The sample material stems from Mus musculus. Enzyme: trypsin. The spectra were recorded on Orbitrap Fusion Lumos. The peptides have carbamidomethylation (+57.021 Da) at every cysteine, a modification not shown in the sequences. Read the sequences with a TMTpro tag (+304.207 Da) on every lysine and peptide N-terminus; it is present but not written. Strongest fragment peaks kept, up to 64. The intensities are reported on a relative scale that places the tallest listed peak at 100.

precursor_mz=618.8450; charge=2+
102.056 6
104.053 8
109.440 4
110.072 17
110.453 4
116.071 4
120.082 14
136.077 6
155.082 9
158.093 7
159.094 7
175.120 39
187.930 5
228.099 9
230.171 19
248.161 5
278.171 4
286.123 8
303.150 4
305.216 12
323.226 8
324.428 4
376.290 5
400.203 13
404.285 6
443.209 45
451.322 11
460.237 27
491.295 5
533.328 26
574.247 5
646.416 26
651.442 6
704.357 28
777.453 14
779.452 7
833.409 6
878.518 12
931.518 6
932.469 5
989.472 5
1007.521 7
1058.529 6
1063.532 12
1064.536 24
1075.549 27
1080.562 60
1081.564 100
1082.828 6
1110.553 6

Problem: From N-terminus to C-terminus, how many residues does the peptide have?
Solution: 8 residues.

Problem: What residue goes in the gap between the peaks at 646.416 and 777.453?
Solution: Spacing 131.037 -> methionine (M), residue mass 131.040.

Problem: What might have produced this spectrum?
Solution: VELMPGMR
How sure: almost certain, 99%
Other possibilities: -

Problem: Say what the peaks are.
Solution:
443.209 y4-NH3
175.120 y1
704.357 y6
460.237 y4
646.416 b3
533.328 b2
777.453 b4
305.216 cleaved tag
104.053 Imm-M
286.123 internal MPG
158.093 y1-NH3
931.518 b6
102.056 Imm-E
833.409 y7
404.285 b1
376.290 a1
574.247 y5-NH3

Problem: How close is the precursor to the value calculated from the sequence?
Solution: Theoretical m/z 618.8418; mass error +5.1 ppm.

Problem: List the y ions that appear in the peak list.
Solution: y1, y4, y6 and y7.